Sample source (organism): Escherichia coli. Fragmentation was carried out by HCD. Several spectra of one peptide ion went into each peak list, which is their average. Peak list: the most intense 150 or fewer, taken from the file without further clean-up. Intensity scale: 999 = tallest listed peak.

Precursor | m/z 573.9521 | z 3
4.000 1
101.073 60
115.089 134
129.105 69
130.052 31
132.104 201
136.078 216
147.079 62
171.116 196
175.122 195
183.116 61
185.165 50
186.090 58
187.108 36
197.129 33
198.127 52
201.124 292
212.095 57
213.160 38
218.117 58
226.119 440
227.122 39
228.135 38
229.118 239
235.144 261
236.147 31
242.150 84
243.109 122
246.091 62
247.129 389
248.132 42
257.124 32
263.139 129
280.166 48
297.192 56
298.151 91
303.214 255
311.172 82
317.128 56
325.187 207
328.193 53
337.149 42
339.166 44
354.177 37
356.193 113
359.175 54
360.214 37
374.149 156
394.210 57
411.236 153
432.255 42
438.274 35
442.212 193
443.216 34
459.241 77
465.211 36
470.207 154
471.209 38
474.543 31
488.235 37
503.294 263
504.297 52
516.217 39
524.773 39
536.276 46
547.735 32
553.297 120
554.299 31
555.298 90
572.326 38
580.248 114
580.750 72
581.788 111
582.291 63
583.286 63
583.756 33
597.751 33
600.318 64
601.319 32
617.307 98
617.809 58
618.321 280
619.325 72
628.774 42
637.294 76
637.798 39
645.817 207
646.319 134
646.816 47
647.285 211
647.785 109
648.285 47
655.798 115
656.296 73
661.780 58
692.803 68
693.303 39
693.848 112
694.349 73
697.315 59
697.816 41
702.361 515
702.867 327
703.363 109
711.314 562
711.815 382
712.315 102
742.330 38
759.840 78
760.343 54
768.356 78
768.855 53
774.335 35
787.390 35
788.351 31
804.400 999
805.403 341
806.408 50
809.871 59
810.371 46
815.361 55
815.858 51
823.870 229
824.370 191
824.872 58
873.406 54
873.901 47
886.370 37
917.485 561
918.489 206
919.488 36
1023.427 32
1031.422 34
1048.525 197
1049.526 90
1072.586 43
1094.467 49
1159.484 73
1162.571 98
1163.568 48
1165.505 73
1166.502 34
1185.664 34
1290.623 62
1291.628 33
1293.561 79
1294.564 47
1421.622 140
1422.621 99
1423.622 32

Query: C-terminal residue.
Residue: arginine (R).

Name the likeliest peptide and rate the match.
C[Carbamidomethyl]RIGANMIWDAEKR
Assignment confidence: near certain, 99%

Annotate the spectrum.
175.12  y1 +R
303.21  y2 +K
432.26  y3 +E
503.29  y4 +A
618.32  y5 +D
804.40  y6 +W
917.49  y7 +I
459.24  y7^2+
1048.53  y8 +M
1162.57  y9 +N
581.79  y9^2+
617.31  y10^2+ +A
1290.62  y11 +G
645.82  y11^2+
702.36  y12^2+ +I
693.85  y12-NH3^2+
242.15  IGA internal
243.11  GAN internal
317.13  ANM internal
356.19  IGAN internal
359.18  NMI internal
374.15  GANM internal
504.30  y4 M+1
582.29  y9^2+ M+1
617.81  y10^2+ M+1
619.33  y5 M+1
646.32  y11^2+ M+1
646.82  y11^2+ M+2
694.35  y12-NH3^2+ M+1
702.87  y12^2+ M+1
703.36  y12^2+ M+2
805.40  y6 M+1
806.41  y6 M+2
918.49  y7 M+1
919.49  y7 M+2
1049.53  y8 M+1
1163.57  y9 M+1
1291.63  y11 M+1

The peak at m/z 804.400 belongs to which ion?
The peak at m/z 804.400 is y6: the last 6 residues (WDAEKR), charge 1+.

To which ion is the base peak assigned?
That's y6 at m/z 804.400, in other words the last 6 residues (WDAEKR), charge 1+.

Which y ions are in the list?
y1, y2, y3, y4, y5, y6, y7, y8, y9, y10, y11 and y12.